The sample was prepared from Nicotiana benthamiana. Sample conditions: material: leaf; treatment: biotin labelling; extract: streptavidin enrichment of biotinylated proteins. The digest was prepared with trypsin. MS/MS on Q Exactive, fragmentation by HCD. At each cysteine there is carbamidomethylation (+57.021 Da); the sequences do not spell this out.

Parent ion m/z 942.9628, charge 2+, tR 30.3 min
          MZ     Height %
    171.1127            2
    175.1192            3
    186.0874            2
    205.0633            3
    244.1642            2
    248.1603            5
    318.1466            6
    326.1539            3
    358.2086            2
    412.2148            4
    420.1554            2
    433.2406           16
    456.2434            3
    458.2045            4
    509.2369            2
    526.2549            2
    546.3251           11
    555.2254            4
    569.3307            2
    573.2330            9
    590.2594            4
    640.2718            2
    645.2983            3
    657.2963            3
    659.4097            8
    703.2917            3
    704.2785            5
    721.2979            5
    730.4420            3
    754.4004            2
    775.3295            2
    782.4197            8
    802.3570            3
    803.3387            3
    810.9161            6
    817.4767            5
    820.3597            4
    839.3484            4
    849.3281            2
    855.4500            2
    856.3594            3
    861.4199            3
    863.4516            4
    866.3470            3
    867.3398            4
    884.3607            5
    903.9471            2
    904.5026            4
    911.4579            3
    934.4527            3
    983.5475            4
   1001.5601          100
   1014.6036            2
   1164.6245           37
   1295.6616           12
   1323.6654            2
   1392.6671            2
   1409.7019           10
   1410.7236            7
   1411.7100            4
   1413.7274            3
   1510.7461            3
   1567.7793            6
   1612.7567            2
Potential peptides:
1) LGM[Oxidation]GTNMYPSSALLGQTK	near certain
Molecular formula: C80H133N21O27S2
Monoisotopic mass: 1883.9121 Da
Explained intensity: 77%
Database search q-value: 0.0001
Measured neutral mass: 1883.911 Da
Interpreted peaks: [(171.11, "b(2)"), (186.09, "int GQ"), (205.06, "int GM[Oxidation]"), (248.16, "y(2)"), (318.15, "b(3)"), (358.21, "y(3)-H2O"), (412.21, "b(5)-CH4SO"), (420.16, "int M[Oxidation]GTN"), (433.24, "y(4)"), (456.24, "int PSSAL"), (458.20, "b(5)-H2O"), (546.33, "y(5)"), (569.33, "int PSSALL"), (573.23, "b(6)-NH3"), (590.26, "b(6)"), (657.30, "b(7)-CH4SO"), (659.41, "y(6)"), (703.29, "b(7)-H2O"), (704.28, "b(7)-NH3"), (721.30, "b(7)"), (730.44, "y(7)"), (817.48, "y(8)"), (820.36, "b(8)-CH4SO"), (866.35, "b(8)-H2O"), (867.34, "b(8)-NH3"), (884.36, "b(8)"), (904.50, "y(9)"), (934.45, "p-NH3++"), (983.55, "y(10)-H2O"), (1001.56, "y(10)"), (1164.62, "y(11)"), (1295.66, "y(12)"), (1392.67, "y(13)-NH3"), (1409.70, "y(13)"), (1510.75, "y(14)"), (1567.78, "y(15)")]